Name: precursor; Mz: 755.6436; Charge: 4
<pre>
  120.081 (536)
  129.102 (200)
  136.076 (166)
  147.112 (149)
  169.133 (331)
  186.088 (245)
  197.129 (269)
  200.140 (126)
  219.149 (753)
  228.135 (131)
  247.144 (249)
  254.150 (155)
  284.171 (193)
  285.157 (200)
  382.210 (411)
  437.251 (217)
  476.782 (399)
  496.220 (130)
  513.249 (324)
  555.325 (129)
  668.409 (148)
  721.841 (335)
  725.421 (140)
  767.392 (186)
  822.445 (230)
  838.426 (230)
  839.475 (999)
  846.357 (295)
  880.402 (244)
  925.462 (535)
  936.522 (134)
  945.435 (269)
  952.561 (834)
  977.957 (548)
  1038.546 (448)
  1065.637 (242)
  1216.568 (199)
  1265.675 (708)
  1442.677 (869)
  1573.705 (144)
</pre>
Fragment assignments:
129.10,y1-H2O
147.11,y1
169.13,int. PV-CO
186.09,int. AN
197.13,int. PV
200.14,b2
228.14,int. NL
254.15,int. PVG
284.17,y2
285.16,int. IGN
382.21,int. PVGQ
476.78,b9++
513.25,int. PVGQM
555.33,b5
668.41,b6
721.84,y12++
725.42,b7
822.45,b8-NH3
839.48,b8
846.36,y6
945.44,y7
952.56,b9
977.96,y17++
1065.64,b10
1216.57,y10
1442.68,y12
1573.71,y13
Shortlist: {"KANLQIGNILPVGQMPEGTIVC[Carbamidomethyl]C[Carbamidomethyl]LEHK": 0.98}
Modified residues: carbamidomethylation on C22 and carbamidomethylation on C23
Elemental formula: C130H219N37O39S3
Error: -0.0 ppm
Matched intensity: 65%
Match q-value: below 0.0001
Protein match: Large ribosomal subunit protein uL2 (DPMN_139097, A0A9D4G8E8)
Residues whose order the peaks leave open: K1-A2, N3-Q5, P11-Q14, P16-E17, G18-I20, C22-E25

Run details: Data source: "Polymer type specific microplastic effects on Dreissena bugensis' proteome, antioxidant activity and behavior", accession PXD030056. Source species: Dreissena rostriformis bugensis. Proteins were cut into peptides with trypsin. Note that the instrument was Q Exactive HF-X.